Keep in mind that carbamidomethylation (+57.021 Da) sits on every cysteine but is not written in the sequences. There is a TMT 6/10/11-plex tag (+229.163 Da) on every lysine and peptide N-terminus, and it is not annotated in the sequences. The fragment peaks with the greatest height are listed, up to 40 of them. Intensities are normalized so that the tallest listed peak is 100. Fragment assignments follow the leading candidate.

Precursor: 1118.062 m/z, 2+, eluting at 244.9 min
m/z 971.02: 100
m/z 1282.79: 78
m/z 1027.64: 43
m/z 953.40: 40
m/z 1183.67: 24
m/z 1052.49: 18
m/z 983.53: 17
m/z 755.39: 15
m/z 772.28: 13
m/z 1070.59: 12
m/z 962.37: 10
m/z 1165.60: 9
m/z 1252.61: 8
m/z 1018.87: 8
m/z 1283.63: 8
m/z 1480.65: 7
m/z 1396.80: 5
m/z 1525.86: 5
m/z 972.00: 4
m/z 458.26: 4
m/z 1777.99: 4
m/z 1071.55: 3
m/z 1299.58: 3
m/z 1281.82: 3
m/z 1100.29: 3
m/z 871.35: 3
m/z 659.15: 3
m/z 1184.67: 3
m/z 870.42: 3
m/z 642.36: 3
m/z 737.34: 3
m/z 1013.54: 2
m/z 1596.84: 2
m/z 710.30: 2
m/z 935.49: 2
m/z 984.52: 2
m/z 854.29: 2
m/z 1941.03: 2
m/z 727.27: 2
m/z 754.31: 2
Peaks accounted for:
710.30	y6
953.40	y8 +NE
1052.49	y9 +V
1165.60	y10 +L
1252.61	y11 +S
1480.65	y13 +DL
1777.99	y16 +PSI
458.26	b2 +DL
642.36	b4 +PS
755.39	b5 +I
870.42	b6 +D
983.53	b7 +L
1070.59	b8 +S
1183.67	b9 +L
1282.79	b10 +V
1396.80	b11 +N
1525.86	b12 +E
1941.03	b16
737.34	b5-H2O
984.52	b7 13C
1071.55	b8 13C
1184.67	b9 13C
1283.63	b10 13C
Sequence: DLPSIDLSLVNEDDNAIY - 99%
PTMs: only the fixed ones
Chemical formula: C95[13C]4H156N21[15N]O36
Calculated mass: 2234.1157 Da
Matched intensity: 57%
Backbone bonds with an ion: 11 of 17
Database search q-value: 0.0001
Protein: Kynureninase (Kynu, P70712)
Location: 53-70
Observed mass: 2234.109 Da
Order not fixed by the main ion series: D1-L2, P3-S4, D13-A16, I17-Y18

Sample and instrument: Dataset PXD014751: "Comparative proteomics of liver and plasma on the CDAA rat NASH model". Sample source (organism): Rattus norvegicus. Protease for the digest: trypsin. Recorded with CID fragmentation (instrument: Orbitrap Fusion Lumos). Fragment tolerance: 0.5 m/z.